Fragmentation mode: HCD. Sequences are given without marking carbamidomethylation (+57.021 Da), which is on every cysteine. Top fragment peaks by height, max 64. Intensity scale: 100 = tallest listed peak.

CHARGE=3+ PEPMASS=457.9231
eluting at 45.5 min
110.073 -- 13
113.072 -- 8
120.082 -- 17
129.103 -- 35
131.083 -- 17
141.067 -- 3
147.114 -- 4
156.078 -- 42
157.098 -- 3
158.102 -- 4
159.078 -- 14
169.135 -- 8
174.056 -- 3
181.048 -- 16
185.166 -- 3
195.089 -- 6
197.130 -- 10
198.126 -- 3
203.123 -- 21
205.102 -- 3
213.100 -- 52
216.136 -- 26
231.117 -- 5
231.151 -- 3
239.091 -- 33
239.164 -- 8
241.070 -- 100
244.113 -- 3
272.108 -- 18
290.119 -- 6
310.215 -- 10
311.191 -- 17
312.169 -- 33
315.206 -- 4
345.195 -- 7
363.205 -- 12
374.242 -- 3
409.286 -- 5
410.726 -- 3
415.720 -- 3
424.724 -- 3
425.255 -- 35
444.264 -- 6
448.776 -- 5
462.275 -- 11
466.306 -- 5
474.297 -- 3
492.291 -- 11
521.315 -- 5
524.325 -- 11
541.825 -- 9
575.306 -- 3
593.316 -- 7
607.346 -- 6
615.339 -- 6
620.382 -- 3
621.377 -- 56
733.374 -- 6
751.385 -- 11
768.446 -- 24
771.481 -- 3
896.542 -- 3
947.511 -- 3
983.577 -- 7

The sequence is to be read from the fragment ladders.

The neutral mass of the precursor (m/z 457.9231, 3+) is 1370.747 Da.

Reading from the C-terminal end, the y series starts at water plus a proton (19.018):
y1 156.078: +137.060 = H
y2 213.100: +57.022 = G
y3 312.169: +99.069 = V
y4 425.255: +113.086 = L/I
y5 524.325: +99.070 = V
y6 621.377: +97.052 = P
y7 768.446: +147.069 = F
y8 896.542: +128.096 = K
y9 983.577: +87.035 = S
Going from the last y ion to the whole peptide (MH+): 388.18 = an unassigned stretch

Reading from the N-terminal end, the b series starts at a proton (1.007):
b2 159.078: +158.071 = a gap that could be A + S, or G + T
b3 290.119: +131.041 = M
b ion 751.385: +461.266 = an unassigned stretch
b ion 947.511: +196.126 = a gap that could be P + V

Across the two ladders, b 290.119 to the complement of y 983.577: 99.07 = V

Reading, N- to C-terminus: [gap 158.071]MVSKFPVLVGH (unresolved stretches are given as masses). Mass does not tell L from I, so L stands for either.

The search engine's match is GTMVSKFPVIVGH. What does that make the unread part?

GT accounts for the 158.071 gap (calc. 158.069).
Calculated mass 1370.738 Da; observed 1370.747 Da.

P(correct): 99%
Peak identities: imm H = 110.073, imm F = 120.082, VG-CO internal = 129.103, a2 = 131.083, b2-H2O = 141.067, y1 = 156.078, VG internal = 157.098, b2 = 159.078, PV-CO internal = 169.135, y2-H2O = 195.089, PV internal = 197.130, SK-H2O internal = 198.126, MV-CO internal = 203.123, y2 = 213.100, SK internal = 216.136, MV internal = 231.117, b3-H2O = 272.108, b3 = 290.119, PVI internal = 310.215, y6++ = 311.191, y3 = 312.169, VSK internal = 315.206, SKF-H2O internal = 345.195, SKF internal = 363.205, PVIV internal = 409.286, b8-H2O++ = 415.720, b8++ = 424.724, y4 = 425.255, y8++ = 448.776, VSKF internal = 462.275, PVIVG internal = 466.306, y9++ = 492.291, y5 = 524.325, y10++ = 541.825, y11++ = 607.346, y6 = 621.377, b7-H2O = 733.374, b7 = 751.385, y7 = 768.446, y8 = 896.542, b9 = 947.511, y9 = 983.577